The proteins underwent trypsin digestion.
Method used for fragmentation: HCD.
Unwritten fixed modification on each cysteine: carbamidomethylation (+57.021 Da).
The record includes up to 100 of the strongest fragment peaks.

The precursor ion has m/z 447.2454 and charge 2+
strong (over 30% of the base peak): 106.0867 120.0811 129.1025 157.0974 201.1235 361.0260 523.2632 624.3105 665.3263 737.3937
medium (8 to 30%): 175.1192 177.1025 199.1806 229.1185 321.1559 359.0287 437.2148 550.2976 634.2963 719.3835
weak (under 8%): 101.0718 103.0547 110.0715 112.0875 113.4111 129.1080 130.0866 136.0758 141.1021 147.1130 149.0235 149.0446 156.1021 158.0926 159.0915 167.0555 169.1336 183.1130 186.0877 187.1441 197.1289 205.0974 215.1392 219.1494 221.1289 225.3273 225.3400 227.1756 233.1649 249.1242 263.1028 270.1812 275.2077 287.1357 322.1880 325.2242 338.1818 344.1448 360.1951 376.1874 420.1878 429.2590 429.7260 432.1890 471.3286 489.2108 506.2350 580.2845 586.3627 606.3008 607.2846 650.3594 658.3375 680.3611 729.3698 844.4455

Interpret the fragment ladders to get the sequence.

With a charge of 2+, the precursor at m/z 447.2454 amounts to 892.476 Da as a neutral molecule.

The y series goes from the C-terminus, and its starting value is water plus a proton (19.018):
y1 175.1192: +156.1014 = R
y2 338.1818: +163.0626 = Y
y4 523.2632: +185.0814 = maybe A + N, or G + Q; order not shown
y5 624.3105: +101.0473 = T
y6 737.3937: +113.0832 = L/I
MH+ exceeds the last y ion by 156.09, corresponding to maybe R, or G + V; order not shown

Beginning at a proton (1.007), read the b ions from the N-terminus:
b(n) 157.0974: +156.0901 = maybe R, or G + V; order not shown
b(n) 270.1812: +113.0838 = L/I

So far the sequence reads (156.0901 Da)LT(185.0814 Da)YR, with masses in place of the unread parts. Read L as L or I.

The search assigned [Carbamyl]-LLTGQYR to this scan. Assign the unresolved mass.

156.0901: [Carbamyl]-L, 156.090 by calculation
185.0814: GQ, 185.080 by calculation
Its calculated mass is 892.477 Da, and the precursor gives 892.476.

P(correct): 0.90
Fragment ions: 624.3105 y5; 129.1025 a1; 157.0974 b1; 523.2632 y4; 737.3937 y6; 175.1192 y1; 321.1559 y2-NH3; 270.1812 b2; 338.1818 y2; 215.1392 LT internal; 607.2846 y5-NH3; 158.0926 y1-NH3; 287.1357 TGQ internal; 187.1441 LT-CO internal; 360.1951 y6-H2O++; 136.0758 immonium Y; 506.2350 y4-NH3; 101.0718 immonium Q; 112.0875 immonium R-NH3; 606.3008 y5-H2O; 197.1289 LT-H2O internal; 186.0877 GQ internal